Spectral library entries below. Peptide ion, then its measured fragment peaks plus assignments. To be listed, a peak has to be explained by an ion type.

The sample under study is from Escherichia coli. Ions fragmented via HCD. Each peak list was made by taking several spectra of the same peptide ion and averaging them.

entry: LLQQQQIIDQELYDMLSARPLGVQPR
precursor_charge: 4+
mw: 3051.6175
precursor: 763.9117
mass: [227.176,229.118,230.114,240.098,244.093,255.145,257.125,258.108,355.234,373.136,385.183,483.293,540.817,594.326,597.360,611.352,662.880,720.394,722.387,766.459,801.925,835.470,852.495,858.467,922.989,965.582,978.507,987.019,1036.024,1044.531,1101.075]
intensity: [9,9,6,9,17,7,12,7,8,13,7,10,20,7,19,13,56,53,11,16,100,9,27,65,31,9,17,18,7,40,15]
annotation: ["b2","ID internal","QE-28 internal","QE-18 internal","DQ internal","y2-17","QQ internal","QE internal","b3","DQE internal","QQQ internal","b4","y10^2","b5-17","y11^2","b5","y12^2","y13^2","b6-17","y7","y14^2","b7-17","b7","y15^2","y16^2","b8","y17-17^2","y17^2","y18-17^2","y18^2","y19^2"]
How sure: almost certain

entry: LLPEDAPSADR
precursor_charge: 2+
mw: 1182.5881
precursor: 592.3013
mass: [84.045,86.097,175.119,199.108,199.180,227.102,227.175,342.129,470.210,479.217,526.754,545.268,616.304,731.331,860.374,957.426]
intensity: [8,98,41,43,45,37,11,35,8,100,7,67,52,70,42,53]
annotation: ["Imm-E-18","Imm-L/I","y1","PE-28 internal","a2","PE internal","b2","PED internal","y9-18^2","y9^2","y10-18^2","y5","y6","y7","y8","y9"]
How sure: almost certain

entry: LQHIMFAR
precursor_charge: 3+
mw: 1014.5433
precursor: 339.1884
mass: [84.046,86.098,104.054,110.072,112.088,120.082,158.094,175.120,223.157,229.131,246.158,251.152,361.199,362.185,376.201,379.212,387.709,393.227,443.231,524.268,637.353]
intensity: [5,100,12,22,4,11,4,21,4,3,9,3,4,9,3,14,6,24,14,28,23]
annotation: ["Imm-Q-17","Imm-L/I","Imm-M","Imm-H","Imm-R-17","Imm-F","y1-17","y1","HI-28 internal","y2-17","y2","HI internal","b3-18","b3-17","y3-17","b3","y6^2","y3","y7-17^2","y4","y5"]
How sure: almost certain

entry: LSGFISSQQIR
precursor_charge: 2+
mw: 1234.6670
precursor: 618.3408
mass: [86.097,101.071,120.081,158.092,173.128,175.119,201.123,240.134,292.129,631.351,718.383,831.468,1035.560]
intensity: [61,13,40,14,16,100,17,18,14,13,60,27,12]
annotation: ["Imm-L/I","Imm-Q","Imm-F","y1-17","a2","y1","b2","b3-18","SGF internal","y5","y6","y7","y9"]
How sure: almost certain